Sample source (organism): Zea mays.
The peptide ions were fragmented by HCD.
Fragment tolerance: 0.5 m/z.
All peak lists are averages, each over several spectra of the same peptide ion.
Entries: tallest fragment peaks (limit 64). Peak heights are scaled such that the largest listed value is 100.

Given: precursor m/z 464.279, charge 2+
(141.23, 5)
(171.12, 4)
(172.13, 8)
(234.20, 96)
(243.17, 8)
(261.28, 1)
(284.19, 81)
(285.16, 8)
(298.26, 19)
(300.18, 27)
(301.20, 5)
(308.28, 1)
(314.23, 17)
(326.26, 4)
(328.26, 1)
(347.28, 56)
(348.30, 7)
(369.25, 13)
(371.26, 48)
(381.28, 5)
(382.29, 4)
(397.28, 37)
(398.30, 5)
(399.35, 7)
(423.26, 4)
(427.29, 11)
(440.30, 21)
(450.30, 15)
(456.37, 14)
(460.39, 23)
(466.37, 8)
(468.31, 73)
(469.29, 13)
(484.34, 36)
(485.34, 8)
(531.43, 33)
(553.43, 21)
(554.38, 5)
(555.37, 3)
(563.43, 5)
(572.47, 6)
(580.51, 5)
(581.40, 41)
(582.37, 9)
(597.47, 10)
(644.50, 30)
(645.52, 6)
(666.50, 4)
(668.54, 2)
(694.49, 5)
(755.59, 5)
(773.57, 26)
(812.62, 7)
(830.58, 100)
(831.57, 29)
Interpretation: PGELAIISK (near certain, 99%)
Elemental formula: C42H74N10O13 | Intensity explained: 72% | Bond coverage: 7 of 8
Fragment annotation: 830.58 [y8], 234.20 [y2], 284.19 [b3], 468.31 [b5], 347.28 [y3], 581.40 [b6], 397.28 [b4], 531.43 [y5], 644.50 [y6], 831.57 [y8 isotope], 773.57 [y7], 460.39 [y4], 553.43 [a6], 440.30 [a5], 450.30 [b5-H2O], 469.29 [b5 isotope], 369.25 [a4], 582.37 [b6 isotope], 812.62 [y8-H2O], 645.52 [y6 isotope], 398.30 [b4 isotope], 563.43 [b6-H2O], 755.59 [y7-H2O], 694.49 [b7], 666.50 [a7]